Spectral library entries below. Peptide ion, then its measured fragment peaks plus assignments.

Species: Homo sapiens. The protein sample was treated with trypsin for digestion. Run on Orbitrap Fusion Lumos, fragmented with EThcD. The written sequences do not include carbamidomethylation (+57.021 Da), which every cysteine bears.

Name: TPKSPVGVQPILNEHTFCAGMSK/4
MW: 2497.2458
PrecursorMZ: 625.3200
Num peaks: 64
178.3074 24
178.3140 100
201.1230 16
344.2289 25 c3
369.2132 12
416.2132 10
422.2063 18 y4
423.1867 9
447.7558 26 b9++
535.5897 12 y14+++
542.7482 12
547.2535 19
566.2469 54
607.2720 10
608.2835 36
616.2975 13
627.3813 13 c6
668.2759 14
674.9002 18 c13++
684.4026 23 c7
714.3047 13
739.4224 20 c14++
776.3912 13
783.4713 39 c8
787.8810 12
788.3849 15
802.8807 60 y14++
807.9516 17 c15++
858.4741 17 c16++
858.9001 32 z15++
872.4033 11
885.3693 9 z8
908.4362 17 z16++
932.0095 19 c17++
936.9418 20 z17++
938.9700 11
956.4292 11
1012.0232 23 c18++
1012.5245 37 c18++ isotope
1022.4301 19 z9
1026.0370 17
1035.5128 9
1036.5129 10
1042.6294 17
1047.5419 20 c19++
1049.5369 18
1076.0531 17 c20++
1078.5201 31 z20++
1101.5194 10
1120.5305 17
1121.6648 25 c11
1141.5709 17 c21++
1146.5533 9
1151.4701 14 z10
1185.0874 23 c22++
1185.5885 39 c22++ isotope
1190.5938 12 y22-NH3++
1191.5776 14
1205.5471 10
1205.6312 11
1379.6268 12
1563.9502 9
1717.8015 11 z15+H
1874.8984 14
Est. probability: 99%